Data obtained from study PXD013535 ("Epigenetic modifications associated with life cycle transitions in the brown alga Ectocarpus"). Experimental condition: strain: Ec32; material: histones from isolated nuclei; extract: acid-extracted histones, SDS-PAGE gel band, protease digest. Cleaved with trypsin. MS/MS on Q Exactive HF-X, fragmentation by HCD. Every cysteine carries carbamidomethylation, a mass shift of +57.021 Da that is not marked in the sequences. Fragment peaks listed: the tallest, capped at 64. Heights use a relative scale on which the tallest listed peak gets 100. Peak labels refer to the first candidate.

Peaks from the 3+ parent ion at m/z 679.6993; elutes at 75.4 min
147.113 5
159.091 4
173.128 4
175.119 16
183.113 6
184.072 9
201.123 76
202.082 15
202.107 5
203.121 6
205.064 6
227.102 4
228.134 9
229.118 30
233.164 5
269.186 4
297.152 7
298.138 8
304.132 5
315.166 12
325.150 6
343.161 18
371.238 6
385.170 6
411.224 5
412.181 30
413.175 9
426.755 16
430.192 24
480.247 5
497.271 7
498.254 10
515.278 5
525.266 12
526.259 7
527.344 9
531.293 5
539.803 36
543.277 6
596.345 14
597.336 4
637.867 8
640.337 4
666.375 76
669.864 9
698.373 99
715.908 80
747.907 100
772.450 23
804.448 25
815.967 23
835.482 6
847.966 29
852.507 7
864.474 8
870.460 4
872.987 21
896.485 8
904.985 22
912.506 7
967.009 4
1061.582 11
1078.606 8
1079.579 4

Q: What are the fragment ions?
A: 175.119 y1 +R; 371.238 y3 +PV; 527.344 y4 +R; 852.507 y7 +PVE; 426.755 y7²⁺; 1078.606 y9 +PE; 539.803 y9²⁺; 596.345 y10²⁺ +L; 669.864 y11²⁺ +M[Oxidation]; 698.373 y12²⁺ +G; 747.907 y13²⁺ +V; 804.448 y14²⁺ +L; 847.966 y15²⁺ +S; 904.985 y16²⁺ +N; 229.118 b2 +DL; 343.161 b3 +N; 430.192 b4 +S; 543.277 b5 +L; 835.482 y7-NH3; 1061.582 y9-NH3; 531.293 y9-NH3²⁺; 637.867 y11-CH4SO²⁺; 666.375 y12-CH4SO²⁺; 715.908 y13-CH4SO²⁺; 772.450 y14-CH4SO²⁺; 815.967 y15-CH4SO²⁺; 872.987 y16-CH4SO²⁺; 325.150 b3-H2O; 412.181 b4-H2O; 525.266 b5-H2O; 201.123 a2; 315.166 a3; 515.278 a5; 184.072 NS-H2O internal; 202.082 NS internal; 205.064 GM[Oxidation] internal; 227.102 PE internal; 228.134 LN internal; 304.132 VGM[Oxidation] internal

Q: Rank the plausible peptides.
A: DLNSLVGM[Oxidation]LPEPVERPVR, probability 99%

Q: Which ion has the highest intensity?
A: The ion observed at m/z 747.907 is y13²⁺. It represents the last 13 residues (VGMLPEPVERPVR), charge 2+.